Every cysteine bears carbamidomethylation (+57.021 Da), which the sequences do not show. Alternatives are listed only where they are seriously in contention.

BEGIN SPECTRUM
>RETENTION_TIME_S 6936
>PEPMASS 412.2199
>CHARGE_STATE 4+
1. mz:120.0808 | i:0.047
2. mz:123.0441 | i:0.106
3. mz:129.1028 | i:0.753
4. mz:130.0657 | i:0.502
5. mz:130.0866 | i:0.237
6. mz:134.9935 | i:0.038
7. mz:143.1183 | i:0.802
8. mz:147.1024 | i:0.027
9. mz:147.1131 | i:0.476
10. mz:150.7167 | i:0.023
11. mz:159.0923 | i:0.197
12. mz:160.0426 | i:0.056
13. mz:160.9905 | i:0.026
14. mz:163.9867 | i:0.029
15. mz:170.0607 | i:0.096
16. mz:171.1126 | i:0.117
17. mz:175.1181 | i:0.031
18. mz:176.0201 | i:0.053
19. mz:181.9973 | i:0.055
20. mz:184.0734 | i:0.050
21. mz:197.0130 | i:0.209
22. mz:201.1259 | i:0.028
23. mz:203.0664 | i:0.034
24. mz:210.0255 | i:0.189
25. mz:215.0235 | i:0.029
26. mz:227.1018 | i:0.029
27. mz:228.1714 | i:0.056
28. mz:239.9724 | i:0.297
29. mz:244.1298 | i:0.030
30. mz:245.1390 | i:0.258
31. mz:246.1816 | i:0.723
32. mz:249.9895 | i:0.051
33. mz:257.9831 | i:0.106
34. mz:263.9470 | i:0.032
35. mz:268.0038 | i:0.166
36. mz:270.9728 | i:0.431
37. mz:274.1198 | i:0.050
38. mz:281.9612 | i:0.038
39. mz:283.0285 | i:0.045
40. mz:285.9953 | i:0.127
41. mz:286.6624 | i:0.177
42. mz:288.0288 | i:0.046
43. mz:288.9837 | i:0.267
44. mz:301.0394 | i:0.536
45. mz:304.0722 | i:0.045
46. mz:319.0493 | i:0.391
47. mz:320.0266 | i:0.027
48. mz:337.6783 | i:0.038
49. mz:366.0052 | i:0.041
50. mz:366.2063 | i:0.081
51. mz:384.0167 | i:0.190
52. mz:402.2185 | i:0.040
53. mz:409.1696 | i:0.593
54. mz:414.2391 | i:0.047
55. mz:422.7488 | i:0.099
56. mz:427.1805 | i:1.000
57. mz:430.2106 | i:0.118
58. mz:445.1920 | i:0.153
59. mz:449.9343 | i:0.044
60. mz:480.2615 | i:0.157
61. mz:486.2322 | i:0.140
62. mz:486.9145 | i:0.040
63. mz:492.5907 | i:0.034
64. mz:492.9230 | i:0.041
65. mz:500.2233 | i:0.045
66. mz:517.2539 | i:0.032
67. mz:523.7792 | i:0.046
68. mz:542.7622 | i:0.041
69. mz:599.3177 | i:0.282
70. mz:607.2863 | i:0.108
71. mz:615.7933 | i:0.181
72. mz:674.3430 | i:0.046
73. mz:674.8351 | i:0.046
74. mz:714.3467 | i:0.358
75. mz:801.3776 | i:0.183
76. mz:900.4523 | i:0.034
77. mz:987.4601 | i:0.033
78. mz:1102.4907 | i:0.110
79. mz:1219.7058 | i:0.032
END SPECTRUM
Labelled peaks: 143.1183 [a2] | 129.1028 [y1-H2O] | 246.1816 [y2] | 147.1131 [y1] | 130.0866 [y1-NH3] | 159.0923 [imm(W)] | 480.2615 [y8 2+] | 486.2322 [int VRDD] | 430.2106 [int KDW] | 171.1126 [b2] | 422.7488 [y7 2+] | 366.2063 [y6 2+] | 228.1714 [y2-H2O] | 414.2391 [b4] | 523.7792 [y9 2+] | 492.9230 [y12 3+ iso1] | 492.5907 [y12 3+]
Match: GIKDWSDLVRDDVK
Assignment confidence: near certain, 99%
PTMs: none
Chemical formula: C72H116N20O24
Mass error: +2.0 ppm
Backbone bonds with an ion: 8 of 13
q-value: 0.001
Stretches of unproven order: G1-I2, K3-D4, V9-D12

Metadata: The enzyme used for digestion was trypsin. Spectra were acquired on Q Exactive.